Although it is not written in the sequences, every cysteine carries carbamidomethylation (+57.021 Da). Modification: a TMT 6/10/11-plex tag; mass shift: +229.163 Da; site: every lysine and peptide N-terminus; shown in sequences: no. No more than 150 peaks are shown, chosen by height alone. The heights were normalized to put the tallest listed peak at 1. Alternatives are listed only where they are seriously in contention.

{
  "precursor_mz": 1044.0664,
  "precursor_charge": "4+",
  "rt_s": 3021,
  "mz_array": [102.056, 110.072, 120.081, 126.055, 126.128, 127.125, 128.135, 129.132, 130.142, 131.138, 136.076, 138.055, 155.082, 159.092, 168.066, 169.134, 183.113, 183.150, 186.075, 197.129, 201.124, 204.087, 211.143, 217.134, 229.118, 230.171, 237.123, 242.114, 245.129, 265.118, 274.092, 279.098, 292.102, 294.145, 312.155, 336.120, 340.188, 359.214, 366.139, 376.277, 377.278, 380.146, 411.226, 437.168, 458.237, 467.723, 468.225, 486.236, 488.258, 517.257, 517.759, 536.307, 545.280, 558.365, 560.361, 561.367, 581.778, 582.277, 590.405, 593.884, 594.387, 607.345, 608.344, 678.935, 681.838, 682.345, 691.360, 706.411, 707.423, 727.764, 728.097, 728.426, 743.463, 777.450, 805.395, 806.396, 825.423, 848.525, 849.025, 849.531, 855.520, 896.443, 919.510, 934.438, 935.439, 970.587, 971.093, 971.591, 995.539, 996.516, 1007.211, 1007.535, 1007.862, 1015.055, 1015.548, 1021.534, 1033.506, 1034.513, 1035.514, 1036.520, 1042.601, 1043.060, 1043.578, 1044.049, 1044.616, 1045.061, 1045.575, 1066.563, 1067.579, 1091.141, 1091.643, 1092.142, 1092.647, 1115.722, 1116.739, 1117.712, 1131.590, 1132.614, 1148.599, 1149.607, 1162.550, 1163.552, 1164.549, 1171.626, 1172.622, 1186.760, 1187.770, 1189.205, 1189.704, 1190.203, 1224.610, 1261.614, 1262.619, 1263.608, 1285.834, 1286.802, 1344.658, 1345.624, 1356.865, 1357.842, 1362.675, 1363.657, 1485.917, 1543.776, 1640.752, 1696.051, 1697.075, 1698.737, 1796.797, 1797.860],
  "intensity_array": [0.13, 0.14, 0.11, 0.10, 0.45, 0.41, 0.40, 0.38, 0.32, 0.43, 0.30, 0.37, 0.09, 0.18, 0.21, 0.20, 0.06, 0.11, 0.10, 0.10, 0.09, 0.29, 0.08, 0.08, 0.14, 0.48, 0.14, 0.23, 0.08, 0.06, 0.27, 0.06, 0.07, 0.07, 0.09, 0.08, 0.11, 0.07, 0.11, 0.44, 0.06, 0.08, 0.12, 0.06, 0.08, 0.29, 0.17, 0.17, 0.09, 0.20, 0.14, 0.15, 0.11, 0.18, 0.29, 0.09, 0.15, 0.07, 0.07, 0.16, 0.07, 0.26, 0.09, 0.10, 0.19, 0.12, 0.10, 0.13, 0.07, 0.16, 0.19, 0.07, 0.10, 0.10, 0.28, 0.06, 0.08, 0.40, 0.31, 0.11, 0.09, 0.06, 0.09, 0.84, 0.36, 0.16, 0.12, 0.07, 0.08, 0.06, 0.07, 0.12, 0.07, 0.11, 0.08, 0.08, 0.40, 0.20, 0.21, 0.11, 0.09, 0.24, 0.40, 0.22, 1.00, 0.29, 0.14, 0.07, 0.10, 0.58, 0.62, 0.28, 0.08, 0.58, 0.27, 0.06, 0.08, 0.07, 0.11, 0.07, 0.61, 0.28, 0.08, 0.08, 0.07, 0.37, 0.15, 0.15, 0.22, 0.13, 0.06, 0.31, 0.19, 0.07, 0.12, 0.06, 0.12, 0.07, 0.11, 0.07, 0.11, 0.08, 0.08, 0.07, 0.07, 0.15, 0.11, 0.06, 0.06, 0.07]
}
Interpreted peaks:
m/z 376.277: y1 +K
m/z 560.361: y3 +PS
m/z 1115.722: y6 +PTK
m/z 558.365: y6++
m/z 1186.760: y7 +A
m/z 593.884: y7++
m/z 1285.834: y8 +V
m/z 1356.865: y9 +A
m/z 678.935: y9++
m/z 1485.917: y10 +E
m/z 743.463: y10++
m/z 1696.051: y12 +PL
m/z 848.525: y12++
m/z 970.587: y14++ +PF
m/z 1091.141: y17++ +PGS
m/z 727.764: y17+++
m/z 1189.205: y19++ +PV
m/z 359.214: b1 +E
m/z 488.258: b2 +E
m/z 545.280: b3 +G
m/z 805.395: b5 +PY
m/z 934.438: b6 +E
m/z 1033.506: b7 +V
m/z 1162.550: b8 +E
m/z 1261.614: b9 +V
m/z 1362.675: b10 +T
m/z 1640.752: b12 +YD
m/z 1344.658: b10-H2O
m/z 155.082: GP internal
m/z 169.134: VP-CO internal
m/z 183.113: VT-H2O internal
m/z 183.150: PL-CO internal
m/z 197.129: VP internal
m/z 201.124: VT internal
m/z 211.143: PL internal
m/z 217.134: PF-CO internal
m/z 229.118: EV internal
m/z 237.123: TY-CO internal
m/z 242.114: PGS internal
m/z 245.129: PF internal
m/z 265.118: TY internal
m/z 279.098: YD internal
m/z 336.120: YDG internal
m/z 340.188: PLE internal
m/z 380.146: TYD internal
m/z 411.226: PLEA internal
m/z 437.168: TYDG internal
m/z 486.236: PGSPF internal
m/z 102.056: imm(E)
m/z 120.081: imm(F)
m/z 136.076: imm(Y)
m/z 230.171: intact tag
m/z 126.128: tag reporter
m/z 127.125: tag reporter
m/z 128.135: tag reporter
m/z 129.132: tag reporter
m/z 130.142: tag reporter
m/z 131.138: tag reporter
m/z 377.278: y1 M+1
m/z 561.367: y3 M+1
m/z 594.387: y7++ M+1
m/z 728.097: y17+++ M+1
m/z 728.426: y17+++ M+2
m/z 806.396: b5 M+1
m/z 849.025: y12++ M+1
m/z 849.531: y12++ M+2
m/z 935.439: b6 M+1
m/z 971.093: y14++ M+1
m/z 971.591: y14++ M+2
m/z 1034.513: b7 M+1
m/z 1035.514: b7 M+2
m/z 1036.520: b7 M+3
m/z 1091.643: y17++ M+1
m/z 1092.142: y17++ M+2
m/z 1092.647: y17++ M+3
m/z 1163.552: b8 M+1
m/z 1164.549: b8 M+2
m/z 1187.770: y7 M+1
m/z 1189.704: y19++ M+1
m/z 1190.203: y19++ M+2
m/z 1262.619: b9 M+1
Suggested sequence: EEGPYEVEVTYDGVPVPGSPFPLEAVAPTKPSK (prob. 99%)
Molecular formula: C184[13C]12H301N38[15N]3O58
Mass error: +4.5 ppm
Cleavages seen: 21 of 32
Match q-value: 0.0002
Protein: Filamin-A (FLNA, P21333)
Location: 1037-1069
Taxon: Homo sapiens
Neutral mass: 4172.236 Da
Order not fixed by the main ion series: P4-Y5, Y11-D12, G13-V14, P15-V16, P17-S19, P20-F21, P22-L23, P28-K30, P31-S32

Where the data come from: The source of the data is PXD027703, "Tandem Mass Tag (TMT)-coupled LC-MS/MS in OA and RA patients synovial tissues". The sample under study is from Homo sapiens. Protease for the digest: trypsin. Which instrument and fragmentation? Q Exactive and HCD.